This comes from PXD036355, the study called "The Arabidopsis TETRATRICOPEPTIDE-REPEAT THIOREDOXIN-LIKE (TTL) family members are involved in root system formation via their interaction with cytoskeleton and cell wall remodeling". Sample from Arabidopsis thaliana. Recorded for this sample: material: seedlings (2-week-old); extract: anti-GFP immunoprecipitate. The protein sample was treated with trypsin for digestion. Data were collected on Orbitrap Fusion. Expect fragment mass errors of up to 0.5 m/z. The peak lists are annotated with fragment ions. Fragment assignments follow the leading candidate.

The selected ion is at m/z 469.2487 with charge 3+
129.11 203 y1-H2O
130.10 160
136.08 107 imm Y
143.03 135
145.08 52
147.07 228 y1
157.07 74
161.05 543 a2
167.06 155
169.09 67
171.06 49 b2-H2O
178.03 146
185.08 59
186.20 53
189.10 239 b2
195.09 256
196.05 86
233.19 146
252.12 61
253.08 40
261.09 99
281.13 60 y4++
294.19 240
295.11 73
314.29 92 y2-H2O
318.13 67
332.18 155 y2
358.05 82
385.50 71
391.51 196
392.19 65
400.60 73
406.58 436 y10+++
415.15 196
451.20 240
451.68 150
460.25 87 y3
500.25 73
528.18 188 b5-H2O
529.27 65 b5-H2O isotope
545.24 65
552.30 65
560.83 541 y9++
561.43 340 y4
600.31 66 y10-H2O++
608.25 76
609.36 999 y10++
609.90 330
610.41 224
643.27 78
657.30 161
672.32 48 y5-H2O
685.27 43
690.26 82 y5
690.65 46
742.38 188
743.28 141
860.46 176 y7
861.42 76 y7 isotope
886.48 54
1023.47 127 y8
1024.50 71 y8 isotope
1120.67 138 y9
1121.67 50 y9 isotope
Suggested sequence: TSPPYGLETQK(+57.02)K, 90%
Modified residues: carbamidomethylation on K11
Formula: C62H100N16O21
Precursor mass error: -0.4 ppm
Intensity explained: 53%
Cleavages seen: 9 of 11
Observed mass: 1404.724 Da
Residues the ladder does not order: T1-S2, G6-L7